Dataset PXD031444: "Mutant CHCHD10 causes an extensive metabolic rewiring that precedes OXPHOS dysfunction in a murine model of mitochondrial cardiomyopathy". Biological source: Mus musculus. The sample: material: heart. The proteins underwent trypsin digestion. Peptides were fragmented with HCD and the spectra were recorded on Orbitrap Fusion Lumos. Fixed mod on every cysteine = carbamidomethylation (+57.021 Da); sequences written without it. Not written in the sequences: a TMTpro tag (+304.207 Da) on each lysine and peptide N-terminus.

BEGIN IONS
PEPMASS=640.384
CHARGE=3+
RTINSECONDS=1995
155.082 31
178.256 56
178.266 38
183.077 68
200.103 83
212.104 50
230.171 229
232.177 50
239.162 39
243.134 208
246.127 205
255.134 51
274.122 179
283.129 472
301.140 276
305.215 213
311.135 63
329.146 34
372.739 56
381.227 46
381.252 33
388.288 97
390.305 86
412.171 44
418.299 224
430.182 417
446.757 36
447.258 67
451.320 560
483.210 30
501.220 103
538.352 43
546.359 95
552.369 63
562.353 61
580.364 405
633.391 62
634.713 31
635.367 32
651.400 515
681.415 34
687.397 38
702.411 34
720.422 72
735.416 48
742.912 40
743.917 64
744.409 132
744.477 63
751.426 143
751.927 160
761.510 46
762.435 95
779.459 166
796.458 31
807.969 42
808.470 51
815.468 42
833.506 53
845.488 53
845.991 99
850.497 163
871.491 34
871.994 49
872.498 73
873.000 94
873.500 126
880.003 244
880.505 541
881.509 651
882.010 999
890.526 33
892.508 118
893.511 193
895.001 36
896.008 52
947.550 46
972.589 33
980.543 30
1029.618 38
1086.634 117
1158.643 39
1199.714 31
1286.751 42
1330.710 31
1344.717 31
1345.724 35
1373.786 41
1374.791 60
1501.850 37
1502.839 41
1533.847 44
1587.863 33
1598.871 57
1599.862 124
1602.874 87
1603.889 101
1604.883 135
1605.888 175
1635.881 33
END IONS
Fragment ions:
y1 451.320
y4++ 381.252
y6 972.589
y7 1029.618
y8 1086.634
y9 1199.714
y10 1286.751
y11 1373.786
y11++ 687.397
y12 1501.850
y12++ 751.426
b1 418.299
b2 546.359
b3 633.391
b4 720.422
b5 833.506
b6 890.526
b7 947.550
b9 1158.643
y4-NH3 744.477
y4-NH3++ 372.739
y10-NH3++ 635.367
y12-NH3++ 742.912
b4-H2O 702.411
b6-NH3 873.500
a1 390.305
p-NH3+++ 634.713
cleaved tag 305.215
y12++ isotope 751.927
y11 isotope 1374.791
Possible peptides: {"IQSSIGGPNPGRK": 0.99}
Theoretical neutral mass: 1918.1245 Da
Matched intensity: 22%
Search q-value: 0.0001
Taxon: Mus musculus
Order not fixed by the main ion series: P8-N9, P10-R12